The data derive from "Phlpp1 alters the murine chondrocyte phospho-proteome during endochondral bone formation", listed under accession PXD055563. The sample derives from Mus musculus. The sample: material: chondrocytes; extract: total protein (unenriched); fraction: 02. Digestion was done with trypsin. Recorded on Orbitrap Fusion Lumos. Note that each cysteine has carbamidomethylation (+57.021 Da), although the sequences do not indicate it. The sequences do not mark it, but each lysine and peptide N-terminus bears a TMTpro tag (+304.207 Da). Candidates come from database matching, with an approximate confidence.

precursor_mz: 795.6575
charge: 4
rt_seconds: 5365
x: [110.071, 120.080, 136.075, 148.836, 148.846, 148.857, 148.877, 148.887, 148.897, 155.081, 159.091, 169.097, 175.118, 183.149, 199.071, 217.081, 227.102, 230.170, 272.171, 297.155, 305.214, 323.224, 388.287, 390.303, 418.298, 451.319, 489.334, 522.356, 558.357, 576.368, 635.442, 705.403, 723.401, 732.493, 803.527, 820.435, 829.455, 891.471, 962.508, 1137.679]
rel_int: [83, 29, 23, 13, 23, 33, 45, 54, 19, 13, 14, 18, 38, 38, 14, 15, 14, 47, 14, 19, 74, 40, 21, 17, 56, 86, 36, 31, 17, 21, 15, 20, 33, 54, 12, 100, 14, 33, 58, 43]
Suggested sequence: LASEDAALVDDDEESDTPAQAPLAK
Match probability: 99%
PTMs: only the fixed ones
Molecular formula: C123[13C]14H221N29[15N]4O52
Precursor mass error: -0.2 ppm
Share of listed intensity explained: 52%
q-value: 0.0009
From protein: Coiled-coil and C2 domain-containing protein 1B (Cc2d1b, Q8BRN9)
Location: 470-494
Protein's organism: Mus musculus
Precursor neutral mass: 3178.601 Da
Order taken from the database: L8-Q20
Peaks accounted for:
451.319  y1
522.356  y2
635.442  y3
732.493  y4
803.527  y5
418.298  b1
489.334  b2
576.368  b3
705.403  b4
820.435  b5
891.471  b6
962.508  b7
558.357  b3-H2O
390.303  a1
169.097  int. PA
199.071  int. SE-H2O
217.081  int. SE
297.155  int. PAQ
305.214  cleaved tag